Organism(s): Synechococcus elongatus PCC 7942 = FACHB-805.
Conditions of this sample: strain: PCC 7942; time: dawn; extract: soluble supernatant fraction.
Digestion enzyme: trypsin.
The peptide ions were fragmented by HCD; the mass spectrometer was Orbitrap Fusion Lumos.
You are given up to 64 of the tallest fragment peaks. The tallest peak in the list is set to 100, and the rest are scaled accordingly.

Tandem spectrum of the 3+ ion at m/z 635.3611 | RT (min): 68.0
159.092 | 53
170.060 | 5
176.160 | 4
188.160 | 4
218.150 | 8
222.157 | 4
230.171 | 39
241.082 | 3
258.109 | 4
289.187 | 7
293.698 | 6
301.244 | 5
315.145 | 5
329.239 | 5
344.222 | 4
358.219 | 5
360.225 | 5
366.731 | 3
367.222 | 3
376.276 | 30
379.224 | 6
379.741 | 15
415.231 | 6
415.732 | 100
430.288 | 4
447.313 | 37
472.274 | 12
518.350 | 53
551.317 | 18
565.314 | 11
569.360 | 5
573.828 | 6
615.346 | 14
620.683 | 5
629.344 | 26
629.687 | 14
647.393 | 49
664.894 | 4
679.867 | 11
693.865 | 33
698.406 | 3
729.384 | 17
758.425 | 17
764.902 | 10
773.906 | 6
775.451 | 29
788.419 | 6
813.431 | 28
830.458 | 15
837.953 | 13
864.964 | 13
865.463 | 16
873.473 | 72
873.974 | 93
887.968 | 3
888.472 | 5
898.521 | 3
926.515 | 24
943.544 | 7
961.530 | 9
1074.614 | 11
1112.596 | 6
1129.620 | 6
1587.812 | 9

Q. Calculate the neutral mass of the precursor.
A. 1903.061 Da, calculated as (m/z − 1.00728) × 3.

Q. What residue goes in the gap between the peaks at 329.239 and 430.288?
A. Delta = 101.049; match: threonine (T) (residue mass 101.048).

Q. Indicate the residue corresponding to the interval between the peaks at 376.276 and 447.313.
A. For a gap of 71.037, the match is alanine (A), with residue mass 71.037.

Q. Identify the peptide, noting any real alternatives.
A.
  (tmt)-VTREDLWQEAAK(tmt) (secure)

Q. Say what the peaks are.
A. y1 +K(tmt) 376.276 | y2 +A 447.313 | y3 +A 518.350 | y4 +E 647.393 | y5 +Q 775.451 | y6 +W 961.530 | y7 +L 1074.614 | y11++ 788.419 | b1 +(tmt)-V 329.239 | b2 +T 430.288 | b3++ +R 293.698 | b4++ +E 358.219 | b5 +D 830.458 | b5++ 415.732 | b6 +L 943.544 | b6++ 472.274 | b7 +W 1129.620 | b7++ 565.314 | b8++ +Q 629.344 | b9++ +E 693.865 | b10++ +A 729.384 | b11++ +A 764.902 | y5-NH3 758.425 | y5-H2O++ 379.224 | b3-NH3 569.360 | b4-NH3 698.406 | b5-NH3 813.431 | b6-NH3 926.515 | b7-NH3 1112.596 | a1 301.244 | p-NH3+++ 629.687 | internal QE 258.109 | internal WQ 315.145 | immonium W 159.092 | tag ion 230.171